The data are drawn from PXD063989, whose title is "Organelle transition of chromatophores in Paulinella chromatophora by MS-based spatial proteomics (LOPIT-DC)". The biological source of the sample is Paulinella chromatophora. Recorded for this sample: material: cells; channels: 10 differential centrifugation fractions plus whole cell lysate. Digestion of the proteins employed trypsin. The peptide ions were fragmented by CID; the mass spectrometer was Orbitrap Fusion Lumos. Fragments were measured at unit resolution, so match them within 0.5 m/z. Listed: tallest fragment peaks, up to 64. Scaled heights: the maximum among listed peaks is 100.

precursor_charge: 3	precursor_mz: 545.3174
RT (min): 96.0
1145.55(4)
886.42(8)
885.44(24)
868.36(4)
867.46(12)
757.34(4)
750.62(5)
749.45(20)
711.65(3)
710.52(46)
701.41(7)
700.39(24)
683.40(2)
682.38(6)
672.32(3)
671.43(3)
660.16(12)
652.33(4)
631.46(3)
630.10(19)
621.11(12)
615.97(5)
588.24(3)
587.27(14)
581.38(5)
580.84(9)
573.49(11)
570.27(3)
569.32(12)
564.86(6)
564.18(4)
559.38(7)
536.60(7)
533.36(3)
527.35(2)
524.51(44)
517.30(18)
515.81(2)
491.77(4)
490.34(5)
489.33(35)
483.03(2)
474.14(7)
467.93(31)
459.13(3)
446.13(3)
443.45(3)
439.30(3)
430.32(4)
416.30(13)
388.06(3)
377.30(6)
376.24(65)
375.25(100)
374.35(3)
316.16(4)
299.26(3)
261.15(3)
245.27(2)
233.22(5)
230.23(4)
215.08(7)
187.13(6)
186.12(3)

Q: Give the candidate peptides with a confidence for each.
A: DVTGTILGQPYIK[+229.1629] [almost certain]

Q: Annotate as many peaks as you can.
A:
376.24: y1 +K[+229.1629]
489.33: y2 +I
652.33: y3 +Y
749.45: y4 +P
375.25: y4 2+
439.30: y5 2+ +Q
467.93: y6 2+ +G
524.51: y7 2+ +L
580.84: y8 2+ +I
631.46: y9 2+ +T
660.16: y10 2+ +G
710.52: y11 2+ +T
215.08: b2 +DV
316.16: b3 +T
474.14: b5 +GT
587.27: b6 +I
700.39: b7 +L
757.34: b8 +G
885.44: b9 +Q
491.77: b10 2+ +P
1145.55: b11 +Y
573.49: b11 2+
630.10: b12 2+ +I
569.32: b6-H2O
682.38: b7-H2O
867.46: b9-H2O
377.30: y1 isotope
490.34: y2 isotope
570.27: b6-H2O isotope
588.24: b6 isotope
683.40: b7-H2O isotope
750.62: y4 isotope
868.36: b9-H2O isotope
886.42: b9 isotope

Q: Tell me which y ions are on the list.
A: y1, y2, y3, y4, y5, y6, y7, y8, y9, y10 and y11.